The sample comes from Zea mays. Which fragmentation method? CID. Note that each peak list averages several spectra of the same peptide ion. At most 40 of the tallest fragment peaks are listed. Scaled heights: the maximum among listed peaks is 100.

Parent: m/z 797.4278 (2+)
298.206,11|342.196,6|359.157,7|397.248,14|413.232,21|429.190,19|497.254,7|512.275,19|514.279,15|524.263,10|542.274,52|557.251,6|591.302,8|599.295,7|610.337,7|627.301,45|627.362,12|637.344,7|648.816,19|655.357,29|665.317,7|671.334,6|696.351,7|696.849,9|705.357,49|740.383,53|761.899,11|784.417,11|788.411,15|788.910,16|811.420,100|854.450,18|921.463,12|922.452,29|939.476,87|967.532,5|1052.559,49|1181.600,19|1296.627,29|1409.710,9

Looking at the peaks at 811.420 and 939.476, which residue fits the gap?
A difference of 128.056 is observed; it matches glutamine (Q), residue mass 128.059.

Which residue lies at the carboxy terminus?
Lysine (K)

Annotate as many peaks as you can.
y3 +HLK 397.248
y4 +D 512.275
y5 +D 627.301
y6 +L 740.383
y7 +A 811.420
y8 +Q 939.476
y9 +L 1052.559
y10 +E 1181.600
y10^2 591.302
y11 +D 1296.627
y11^2 648.816
y12 +L 1409.710
y12^2 705.357
y13^2 +L 761.899
b3 +ALL 298.206
b4 +D 413.232
b5 +E 542.274
b6 +L 655.357
b8 +QA 854.450
b9 +L 967.532
y8-18 921.463
y8-17 922.452
y12-18^2 696.351
y12-17^2 696.849
b5-18 524.263
b6-18 637.344
a5 514.279
a6 627.362
parent-18^2 788.411
parent-17^2 788.910
int(LLD) 342.196

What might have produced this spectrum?
ALLDELQALDDHLK (near certain)

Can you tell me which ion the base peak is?
m/z 811.420 is labelled y7, which refers to the last 7 residues (ALDDHLK), charge 1+.

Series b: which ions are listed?
b3, b4, b5, b6, b8 and b9.